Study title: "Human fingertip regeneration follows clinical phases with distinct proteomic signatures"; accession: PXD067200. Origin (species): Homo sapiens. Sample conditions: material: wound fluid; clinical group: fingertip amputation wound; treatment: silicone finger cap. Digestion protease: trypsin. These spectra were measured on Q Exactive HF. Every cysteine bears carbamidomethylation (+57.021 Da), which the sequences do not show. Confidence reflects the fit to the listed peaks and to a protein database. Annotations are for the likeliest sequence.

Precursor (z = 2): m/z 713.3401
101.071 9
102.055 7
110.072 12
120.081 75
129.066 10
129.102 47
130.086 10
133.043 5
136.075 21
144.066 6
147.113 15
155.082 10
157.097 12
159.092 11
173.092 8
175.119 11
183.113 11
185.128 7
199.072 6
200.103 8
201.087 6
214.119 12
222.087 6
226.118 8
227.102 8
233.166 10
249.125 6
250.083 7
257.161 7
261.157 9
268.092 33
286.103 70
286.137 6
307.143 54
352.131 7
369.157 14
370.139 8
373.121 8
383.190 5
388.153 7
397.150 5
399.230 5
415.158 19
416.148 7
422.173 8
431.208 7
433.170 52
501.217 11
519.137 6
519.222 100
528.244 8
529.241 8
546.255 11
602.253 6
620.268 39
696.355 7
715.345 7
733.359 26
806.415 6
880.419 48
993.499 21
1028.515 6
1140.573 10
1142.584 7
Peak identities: 102.06 (imm E) | 120.08 (imm F) | 129.10 (y1-H2O) | 130.09 (y1-NH3) | 133.04 (imm C(cam)) | 144.07 (a1) | 147.11 (y1) | 268.09 (b2-H2O) | 286.10 (b2) | 307.14 (y2) | 415.16 (b3-H2O) | 416.15 (b3-NH3) | 422.17 (y3) | 433.17 (b3) | 501.22 (y4-H2O) | 519.22 (y4) | 528.24 (b4-H2O) | 546.26 (b4) | 602.25 (y5-H2O) | 620.27 (y5) | 715.35 (y6-H2O) | 733.36 (y6) | 806.42 (b6) | 880.42 (y7) | 993.50 (y8) | 1140.57 (y9)
Proposed peptide: (+42.01)-ENFLFLTPDCK
Confidence: 0.80